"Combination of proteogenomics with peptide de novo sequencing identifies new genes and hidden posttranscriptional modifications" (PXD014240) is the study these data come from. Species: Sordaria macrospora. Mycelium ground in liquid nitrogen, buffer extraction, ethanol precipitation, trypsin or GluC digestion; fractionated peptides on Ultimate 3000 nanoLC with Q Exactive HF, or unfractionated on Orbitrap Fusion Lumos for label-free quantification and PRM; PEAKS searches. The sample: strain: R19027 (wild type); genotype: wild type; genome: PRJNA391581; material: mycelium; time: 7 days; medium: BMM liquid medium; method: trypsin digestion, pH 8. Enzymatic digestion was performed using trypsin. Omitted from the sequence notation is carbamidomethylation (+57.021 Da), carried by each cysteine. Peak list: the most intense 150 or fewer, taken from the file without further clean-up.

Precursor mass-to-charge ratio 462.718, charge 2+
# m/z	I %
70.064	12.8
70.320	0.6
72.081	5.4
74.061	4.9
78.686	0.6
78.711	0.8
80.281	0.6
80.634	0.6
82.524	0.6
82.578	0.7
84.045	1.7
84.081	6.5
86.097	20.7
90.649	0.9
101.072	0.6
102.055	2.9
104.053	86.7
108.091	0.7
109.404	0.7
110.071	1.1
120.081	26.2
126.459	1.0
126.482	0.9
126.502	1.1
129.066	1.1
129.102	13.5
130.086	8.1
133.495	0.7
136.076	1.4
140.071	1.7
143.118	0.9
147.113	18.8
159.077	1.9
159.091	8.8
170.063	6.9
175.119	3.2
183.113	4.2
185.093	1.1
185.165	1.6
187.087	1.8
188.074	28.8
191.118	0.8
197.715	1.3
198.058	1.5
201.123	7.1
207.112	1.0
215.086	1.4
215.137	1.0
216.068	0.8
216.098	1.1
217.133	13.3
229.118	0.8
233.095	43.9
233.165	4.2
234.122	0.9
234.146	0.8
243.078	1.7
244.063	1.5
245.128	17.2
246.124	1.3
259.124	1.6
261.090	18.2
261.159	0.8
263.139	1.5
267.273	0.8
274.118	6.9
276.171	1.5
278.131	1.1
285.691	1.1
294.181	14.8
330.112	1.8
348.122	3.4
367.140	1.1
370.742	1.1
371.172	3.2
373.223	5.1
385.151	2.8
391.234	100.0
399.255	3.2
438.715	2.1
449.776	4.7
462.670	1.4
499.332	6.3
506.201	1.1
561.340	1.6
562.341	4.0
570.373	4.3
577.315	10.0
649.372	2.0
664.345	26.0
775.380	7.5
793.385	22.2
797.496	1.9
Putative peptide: MESWPFK
How sure: near certain
Formula: C44H61N9O11S; Intensity explained: 74%; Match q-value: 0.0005; Species: Sordaria macrospora; Measured neutral mass: 923.421 Da; Specificity: one end was not made by the enzyme
Explained peaks: imm(P) at 70.064; imm(E-H2O) at 84.045; imm(K-NH3) at 84.081; imm(E) at 102.055; imm(M) at 104.053; imm(F) at 120.081; y1-H2O at 129.102; y1-NH3 at 130.086; y1 at 147.113; imm(W) at 159.091; internal PF-CO at 217.133; a2 at 233.095; b2-H2O at 243.078; internal PF at 245.128; internal SW-CO at 246.124; b2 at 261.090; internal SW at 274.118; y2-H2O at 276.171; y2 at 294.181; b3-H2O at 330.112; b3 at 348.122; internal SWP at 371.172; y3-H2O at 373.223; y3 at 391.234; y4 at 577.315; y5 at 664.345; y6-H2O at 775.380; y6 at 793.385